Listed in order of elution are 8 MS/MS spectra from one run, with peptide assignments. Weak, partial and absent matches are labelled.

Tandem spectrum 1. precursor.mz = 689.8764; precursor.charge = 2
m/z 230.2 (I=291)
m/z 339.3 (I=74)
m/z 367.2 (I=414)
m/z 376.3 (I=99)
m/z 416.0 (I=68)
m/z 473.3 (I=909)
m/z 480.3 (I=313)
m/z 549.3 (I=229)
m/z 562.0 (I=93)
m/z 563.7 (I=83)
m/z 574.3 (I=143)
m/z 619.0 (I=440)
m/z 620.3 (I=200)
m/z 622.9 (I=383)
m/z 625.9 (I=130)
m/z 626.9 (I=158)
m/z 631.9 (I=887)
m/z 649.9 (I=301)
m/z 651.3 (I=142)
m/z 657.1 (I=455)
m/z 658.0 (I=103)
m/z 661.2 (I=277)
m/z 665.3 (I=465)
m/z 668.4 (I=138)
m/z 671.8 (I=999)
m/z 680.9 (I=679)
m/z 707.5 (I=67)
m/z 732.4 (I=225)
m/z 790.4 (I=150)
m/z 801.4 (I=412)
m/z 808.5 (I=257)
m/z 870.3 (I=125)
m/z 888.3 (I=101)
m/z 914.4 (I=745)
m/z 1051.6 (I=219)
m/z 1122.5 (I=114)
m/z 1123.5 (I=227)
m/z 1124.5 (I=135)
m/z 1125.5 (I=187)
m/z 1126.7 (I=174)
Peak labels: {"y1 +K(tmt)": 376.3, "y2 +P": 473.3, "y3 +T": 574.3, "y5 +AS": 732.4, "b1 +(tmt)-H": 367.2, "b2 +L": 480.3, "y6-98": 801.4, "y7-98": 914.4, "b3-98": 549.3, "b4-98": 620.3, "b5-98": 707.5, "b6-98": 808.5, "a1": 339.3, "precursor-18^2": 680.9}
Top candidate: (tmt)-HLS(ph)ASTPK(tmt)
Confidence: 0.98
Modifications: a TMT 6/10/11-plex tag on the N-terminus, phosphorylation on S3 and a TMT 6/10/11-plex tag on K8
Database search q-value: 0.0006
Species: Homo sapiens
Precursor neutral mass: 1377.738 Da

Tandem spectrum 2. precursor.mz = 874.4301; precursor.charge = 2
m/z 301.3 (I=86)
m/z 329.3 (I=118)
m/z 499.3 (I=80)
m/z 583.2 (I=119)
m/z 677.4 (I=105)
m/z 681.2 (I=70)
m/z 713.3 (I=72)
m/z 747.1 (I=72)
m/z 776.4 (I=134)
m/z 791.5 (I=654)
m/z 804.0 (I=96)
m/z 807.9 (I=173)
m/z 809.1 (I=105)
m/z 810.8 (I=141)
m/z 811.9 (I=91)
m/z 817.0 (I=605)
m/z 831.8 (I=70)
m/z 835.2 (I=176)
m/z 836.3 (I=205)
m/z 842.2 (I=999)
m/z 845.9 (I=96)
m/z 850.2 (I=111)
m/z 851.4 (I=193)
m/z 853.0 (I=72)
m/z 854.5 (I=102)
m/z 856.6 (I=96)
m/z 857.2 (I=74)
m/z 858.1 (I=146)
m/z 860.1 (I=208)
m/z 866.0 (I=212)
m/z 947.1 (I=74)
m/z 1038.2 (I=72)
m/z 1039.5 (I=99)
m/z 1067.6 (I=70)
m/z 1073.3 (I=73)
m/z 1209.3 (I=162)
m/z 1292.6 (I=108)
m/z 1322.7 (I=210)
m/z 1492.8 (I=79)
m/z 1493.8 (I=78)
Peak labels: {"y5": 583.2, "b1 +(tmt)-V": 329.3, "b3 +IG": 499.3, "y9-98": 1038.2, "b5-98": 681.2, "b8-98": 1067.6, "a1": 301.3}
Top candidate: (tmt)-VIGIS(ph)QEESHPSR
Confidence: 0.85
Modifications: a TMT 6/10/11-plex tag on the N-terminus and phosphorylation on S5
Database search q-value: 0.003
Species: Homo sapiens
Precursor neutral mass: 1746.846 Da

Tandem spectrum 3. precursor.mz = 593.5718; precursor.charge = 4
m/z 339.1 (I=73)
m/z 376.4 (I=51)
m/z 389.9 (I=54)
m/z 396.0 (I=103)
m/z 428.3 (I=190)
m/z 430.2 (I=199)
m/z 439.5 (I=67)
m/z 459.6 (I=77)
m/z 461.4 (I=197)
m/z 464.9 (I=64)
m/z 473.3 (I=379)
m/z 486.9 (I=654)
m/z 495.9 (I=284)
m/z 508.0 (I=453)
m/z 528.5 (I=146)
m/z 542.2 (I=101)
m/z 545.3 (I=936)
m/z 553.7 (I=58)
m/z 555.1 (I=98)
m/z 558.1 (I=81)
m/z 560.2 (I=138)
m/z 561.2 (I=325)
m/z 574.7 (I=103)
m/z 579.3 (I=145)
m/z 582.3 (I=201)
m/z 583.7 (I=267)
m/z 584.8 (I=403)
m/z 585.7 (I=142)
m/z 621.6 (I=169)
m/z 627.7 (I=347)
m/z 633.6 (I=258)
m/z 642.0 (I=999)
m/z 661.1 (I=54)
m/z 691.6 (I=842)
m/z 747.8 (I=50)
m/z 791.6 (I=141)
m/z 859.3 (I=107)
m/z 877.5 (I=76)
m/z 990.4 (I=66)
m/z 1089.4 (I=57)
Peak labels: {"y1 +K(tmt)": 376.4, "y2 +P": 473.3, "y4^2 +SK(tmt)": 459.6, "y5^2 +P": 508.0, "y7^2 +TS(ph)": 642.0, "y8^2 +V": 691.6, "y8^3": 461.4, "y9^2 +L": 747.8, "y10^2 +S": 791.6, "b6": 877.5, "b6^2": 439.5, "b7 +L": 990.4, "b7^2": 495.9, "b8 +V": 1089.4, "b8^2": 545.3, "b6-18": 859.3, "b7-18^2": 486.9, "b5^2 or y7-98^3": 396.0, "b2-18 or y7^3": 428.3}
Top candidate: (tmt)-SESQESLVTS(ph)PSK(tmt)PK(tmt)
Confidence: 0.95
Modifications: a TMT 6/10/11-plex tag on the N-terminus, phosphorylation on S10, a TMT 6/10/11-plex tag on K13 and a TMT 6/10/11-plex tag on K15
Species: Homo sapiens
Precursor neutral mass: 2370.258 Da

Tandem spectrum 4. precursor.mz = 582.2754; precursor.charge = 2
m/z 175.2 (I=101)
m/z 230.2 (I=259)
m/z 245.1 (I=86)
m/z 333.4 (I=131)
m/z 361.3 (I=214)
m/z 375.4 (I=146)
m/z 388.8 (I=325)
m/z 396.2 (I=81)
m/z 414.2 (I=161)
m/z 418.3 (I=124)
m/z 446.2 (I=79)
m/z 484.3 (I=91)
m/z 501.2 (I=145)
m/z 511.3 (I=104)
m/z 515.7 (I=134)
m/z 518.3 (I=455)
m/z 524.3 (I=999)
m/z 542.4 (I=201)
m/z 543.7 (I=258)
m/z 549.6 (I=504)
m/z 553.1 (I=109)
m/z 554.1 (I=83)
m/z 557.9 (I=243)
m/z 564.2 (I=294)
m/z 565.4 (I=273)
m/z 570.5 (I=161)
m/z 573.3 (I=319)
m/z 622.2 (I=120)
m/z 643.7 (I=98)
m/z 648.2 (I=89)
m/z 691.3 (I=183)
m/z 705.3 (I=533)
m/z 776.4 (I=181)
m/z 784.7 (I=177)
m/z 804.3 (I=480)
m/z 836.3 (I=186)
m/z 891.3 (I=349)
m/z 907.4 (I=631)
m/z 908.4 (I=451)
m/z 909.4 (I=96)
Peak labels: {"y1 +R": 175.2, "y3 +IS": 375.4, "y4 +S(ph)": 542.4, "b1 +(tmt)-M": 361.3, "b2 +G": 418.3, "b4 +FG": 622.2, "y2-17": 245.1, "y5-98": 501.2, "y7-98": 705.3, "b5-98": 691.3, "b6-98": 804.3, "b7-98^2": 446.2, "a1": 333.4, "precursor-18^2": 573.3}
Top candidate: (tmt)-MGFGS(ph)ISR
Confidence: 0.85
Competing matches: (tmt)-MGFGSIS(ph)R (0.10)
The site of the modification is ambiguous.
Modifications: a TMT 6/10/11-plex tag on the N-terminus and phosphorylation on S5
Species: Homo sapiens
Precursor neutral mass: 1162.536 Da

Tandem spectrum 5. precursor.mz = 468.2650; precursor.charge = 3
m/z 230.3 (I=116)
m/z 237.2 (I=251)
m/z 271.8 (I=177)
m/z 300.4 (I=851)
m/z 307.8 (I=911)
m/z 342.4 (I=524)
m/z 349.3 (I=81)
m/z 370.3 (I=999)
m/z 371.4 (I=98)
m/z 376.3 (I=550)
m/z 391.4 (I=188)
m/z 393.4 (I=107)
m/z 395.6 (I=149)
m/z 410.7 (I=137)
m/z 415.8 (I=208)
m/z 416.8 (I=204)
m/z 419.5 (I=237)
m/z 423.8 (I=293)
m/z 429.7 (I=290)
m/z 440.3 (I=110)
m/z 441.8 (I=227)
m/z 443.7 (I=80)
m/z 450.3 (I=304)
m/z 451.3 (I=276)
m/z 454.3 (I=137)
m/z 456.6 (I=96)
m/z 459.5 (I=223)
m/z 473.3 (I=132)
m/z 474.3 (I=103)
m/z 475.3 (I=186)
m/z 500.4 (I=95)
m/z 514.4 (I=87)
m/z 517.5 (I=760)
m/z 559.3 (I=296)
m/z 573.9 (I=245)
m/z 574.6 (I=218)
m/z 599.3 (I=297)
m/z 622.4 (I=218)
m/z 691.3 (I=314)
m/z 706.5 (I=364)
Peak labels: {"y1 +K(tmt)": 376.3, "y2 +V": 475.3, "y3 +F": 622.4, "b3^2 +(tmt)-RID": 307.8, "b4^2 +S(ph)": 391.4, "b6^2 +FV": 514.4, "b4-98^2": 342.4, "b5-98^2": 415.8}
Top candidate: (tmt)-RIDS(ph)FVK(tmt)
Confidence: 0.98
Modifications: a TMT 6/10/11-plex tag on the N-terminus, phosphorylation on S4 and a TMT 6/10/11-plex tag on K7
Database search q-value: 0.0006
Species: Homo sapiens
Precursor neutral mass: 1401.773 Da

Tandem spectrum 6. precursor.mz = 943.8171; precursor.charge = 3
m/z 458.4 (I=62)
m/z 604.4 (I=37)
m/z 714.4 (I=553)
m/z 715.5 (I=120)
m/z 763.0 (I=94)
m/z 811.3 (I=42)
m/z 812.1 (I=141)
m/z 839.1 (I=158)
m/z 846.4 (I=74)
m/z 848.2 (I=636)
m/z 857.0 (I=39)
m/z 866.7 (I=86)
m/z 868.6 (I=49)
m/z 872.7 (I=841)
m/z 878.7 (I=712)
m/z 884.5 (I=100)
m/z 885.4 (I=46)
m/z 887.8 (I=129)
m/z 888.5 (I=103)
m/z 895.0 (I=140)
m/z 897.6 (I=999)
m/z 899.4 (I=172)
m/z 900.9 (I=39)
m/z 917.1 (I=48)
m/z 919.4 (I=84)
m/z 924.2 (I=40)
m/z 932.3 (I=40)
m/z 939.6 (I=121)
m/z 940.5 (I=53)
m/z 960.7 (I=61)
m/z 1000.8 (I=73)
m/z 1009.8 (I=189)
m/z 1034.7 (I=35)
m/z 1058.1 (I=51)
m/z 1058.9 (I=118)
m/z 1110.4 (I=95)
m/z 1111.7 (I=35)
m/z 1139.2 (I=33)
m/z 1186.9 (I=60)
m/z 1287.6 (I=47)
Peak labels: {"y5": 714.4, "y7 +PQ": 939.6, "y9^2 +ST(ph)": 604.4, "y11^2 +GK(tmt)": 811.3, "y12^2 +S(ph)": 895.0, "y18^2": 1186.9, "b2 +(tmt)-LD": 458.4, "b11^2": 812.1, "b9-98": 1110.4, "b11-98^2": 763.0, "b15-98^2": 1009.8, "b16-98^2": 1058.1, "y5 M+1": 715.5, "y7 M+1": 940.5}
Top candidate: (tmt)-LDTGPQSLS(ph)GK(tmt)ST(ph)PQPPSGK(tmt)
Confidence: 0.45
Competing matches: (tmt)-LDTGPQS(ph)LSGK(tmt)ST(ph)PQPPSGK(tmt) (0.10); (tmt)-LDT(ph)GPQSLSGK(tmt)ST(ph)PQPPSGK(tmt) (0.10); (tmt)-LDTGPQS(ph)LSGK(tmt)S(ph)TPQPPSGK(tmt) (0.05)
The site of the modification is ambiguous.
Precursor neutral mass: 2828.429 Da

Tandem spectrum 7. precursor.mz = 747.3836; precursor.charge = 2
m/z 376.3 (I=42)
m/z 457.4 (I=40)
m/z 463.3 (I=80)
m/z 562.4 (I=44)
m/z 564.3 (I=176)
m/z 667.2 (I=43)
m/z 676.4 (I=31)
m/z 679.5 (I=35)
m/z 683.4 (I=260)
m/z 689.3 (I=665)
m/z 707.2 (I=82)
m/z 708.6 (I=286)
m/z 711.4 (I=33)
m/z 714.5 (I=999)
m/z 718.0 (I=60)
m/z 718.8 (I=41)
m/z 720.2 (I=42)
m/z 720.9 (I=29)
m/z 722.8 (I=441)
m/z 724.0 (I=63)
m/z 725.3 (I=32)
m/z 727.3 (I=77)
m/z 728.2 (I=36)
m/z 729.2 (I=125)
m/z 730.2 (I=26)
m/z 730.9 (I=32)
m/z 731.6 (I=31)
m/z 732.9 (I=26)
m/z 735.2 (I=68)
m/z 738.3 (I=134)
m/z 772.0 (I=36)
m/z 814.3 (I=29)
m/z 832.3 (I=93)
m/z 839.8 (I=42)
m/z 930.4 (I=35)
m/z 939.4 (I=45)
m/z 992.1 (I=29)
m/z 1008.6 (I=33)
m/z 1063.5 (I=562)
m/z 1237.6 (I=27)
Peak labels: {"y1 +K(tmt)": 376.3, "y2 +S": 463.3, "y3 +T": 564.3, "y4 +D": 679.5, "y6 +FL": 939.4, "b6": 930.4, "y7-98": 1008.6, "b3-98": 457.4, "b6-98": 832.3, "precursor-18^2": 738.3}
Top candidate: (tmt)-ASS(ph)FLDTSK(tmt)
Confidence: 0.70
Competing matches: (tmt)-AS(ph)SFLDTSK(tmt) (0.20)
The site of the modification is ambiguous.
Species: Homo sapiens
Precursor neutral mass: 1492.753 Da

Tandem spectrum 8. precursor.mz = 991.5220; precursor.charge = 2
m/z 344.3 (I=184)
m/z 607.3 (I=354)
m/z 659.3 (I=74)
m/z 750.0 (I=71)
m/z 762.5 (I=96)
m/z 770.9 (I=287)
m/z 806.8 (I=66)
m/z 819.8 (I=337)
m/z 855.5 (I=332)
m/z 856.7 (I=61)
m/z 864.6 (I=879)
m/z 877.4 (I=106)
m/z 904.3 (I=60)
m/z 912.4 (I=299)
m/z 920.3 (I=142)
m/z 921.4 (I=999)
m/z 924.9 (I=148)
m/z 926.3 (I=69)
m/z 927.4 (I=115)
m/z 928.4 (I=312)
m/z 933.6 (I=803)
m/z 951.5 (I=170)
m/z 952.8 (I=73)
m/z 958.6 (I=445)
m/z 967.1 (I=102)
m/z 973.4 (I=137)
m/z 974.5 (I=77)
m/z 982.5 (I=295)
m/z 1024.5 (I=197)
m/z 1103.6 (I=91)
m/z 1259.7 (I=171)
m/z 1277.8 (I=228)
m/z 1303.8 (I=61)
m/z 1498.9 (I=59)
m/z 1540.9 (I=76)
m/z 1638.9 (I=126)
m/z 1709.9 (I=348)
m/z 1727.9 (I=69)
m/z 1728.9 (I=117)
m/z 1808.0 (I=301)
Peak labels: {"y8": 927.4, "y9 +P": 1024.5, "y11 +PR": 1277.8, "y14 +PPS(ph)": 1638.9, "y14^2": 819.8, "b1 +(tmt)-N": 344.3, "b6": 958.6, "b14": 1808.0, "y11-18": 1259.7, "y13-18^2": 762.5, "y14-98": 1540.9, "b4-98": 607.3, "b14-98": 1709.9, "b14-98^2": 855.5, "precursor-18^2": 982.5}
Top candidate: (tmt)-NPPS(ph)PRPSQLPVLDR
Confidence: 0.90
Modifications: a TMT 6/10/11-plex tag on the N-terminus and phosphorylation on S4
Species: Homo sapiens
Precursor neutral mass: 1981.029 Da

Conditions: Sample from Homo sapiens. Conditions of this sample: strain: HEK293T; material: cells; extract: phosphopeptide enrichment (Fe-NTA); fraction: 6. The proteins were cleaved with trypsin. The instrument in this experiment was Orbitrap Fusion Lumos; ions were fragmented by CID. MS2 resolution: low (0.5 m/z tolerance).